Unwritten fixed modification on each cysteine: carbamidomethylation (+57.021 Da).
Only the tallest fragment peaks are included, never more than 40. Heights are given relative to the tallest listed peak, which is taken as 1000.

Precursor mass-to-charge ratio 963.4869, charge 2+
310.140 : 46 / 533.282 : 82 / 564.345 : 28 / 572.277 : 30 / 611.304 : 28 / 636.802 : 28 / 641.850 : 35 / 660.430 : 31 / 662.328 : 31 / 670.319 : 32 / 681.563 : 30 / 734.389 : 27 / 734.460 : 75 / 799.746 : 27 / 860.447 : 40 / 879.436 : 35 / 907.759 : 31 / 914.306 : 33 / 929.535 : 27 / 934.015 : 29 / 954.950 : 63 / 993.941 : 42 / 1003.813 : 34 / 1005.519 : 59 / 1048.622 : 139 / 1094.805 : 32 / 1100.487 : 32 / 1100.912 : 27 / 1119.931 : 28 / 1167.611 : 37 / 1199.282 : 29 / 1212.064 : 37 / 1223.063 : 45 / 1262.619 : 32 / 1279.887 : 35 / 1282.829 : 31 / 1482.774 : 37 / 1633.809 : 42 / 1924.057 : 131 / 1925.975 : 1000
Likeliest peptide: no reliable match
Observed mass: 1924.959 Da

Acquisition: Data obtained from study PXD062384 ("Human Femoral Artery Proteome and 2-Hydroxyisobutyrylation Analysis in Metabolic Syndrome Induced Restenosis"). The sample originates from Homo sapiens. enzyme=trypsin. Mass spectrometer: timsTOF Pro. Multiply charged fragments may be listed at their singly charged m/z, since the data were charge-deconvoluted.